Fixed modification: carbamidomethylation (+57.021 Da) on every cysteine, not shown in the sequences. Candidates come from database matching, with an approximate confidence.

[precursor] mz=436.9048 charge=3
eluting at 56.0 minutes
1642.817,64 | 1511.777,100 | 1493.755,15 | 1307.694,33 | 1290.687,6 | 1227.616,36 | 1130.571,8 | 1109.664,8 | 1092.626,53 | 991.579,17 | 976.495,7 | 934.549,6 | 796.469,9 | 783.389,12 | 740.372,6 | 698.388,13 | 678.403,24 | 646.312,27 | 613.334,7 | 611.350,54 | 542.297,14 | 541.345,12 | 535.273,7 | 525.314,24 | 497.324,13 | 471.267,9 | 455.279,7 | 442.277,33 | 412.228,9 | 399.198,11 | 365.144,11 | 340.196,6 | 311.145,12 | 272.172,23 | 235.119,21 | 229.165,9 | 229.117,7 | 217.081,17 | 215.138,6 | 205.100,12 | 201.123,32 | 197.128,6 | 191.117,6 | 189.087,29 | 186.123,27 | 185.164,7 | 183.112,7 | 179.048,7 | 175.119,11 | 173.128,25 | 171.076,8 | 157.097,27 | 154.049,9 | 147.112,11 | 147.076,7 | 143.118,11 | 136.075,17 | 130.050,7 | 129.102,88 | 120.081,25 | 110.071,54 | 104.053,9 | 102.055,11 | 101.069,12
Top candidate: SETGAGKHVPRAV, almost certain, 99%
Chemical formula: C55H93N19O18
Calculated mass: 1307.6946 Da
Error: -1.5 ppm
Matched intensity: 21%
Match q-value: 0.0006
Residues whose order the peaks leave open: S1-E2, A5-K7, P10-V13
Ions assigned: {"y4": 442.28, "y5": 541.35, "y6": 678.40, "y9": 934.55, "y10": 991.58, "y11": 1092.63, "b2": 217.08, "a2": 189.09, "immonium E": 102.06, "immonium H": 110.07}

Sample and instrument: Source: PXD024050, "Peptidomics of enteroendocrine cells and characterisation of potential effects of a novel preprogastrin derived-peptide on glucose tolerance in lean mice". Taxonomy: Mus musculus. Protease digestion: not performed. Instrument used: Q Exactive.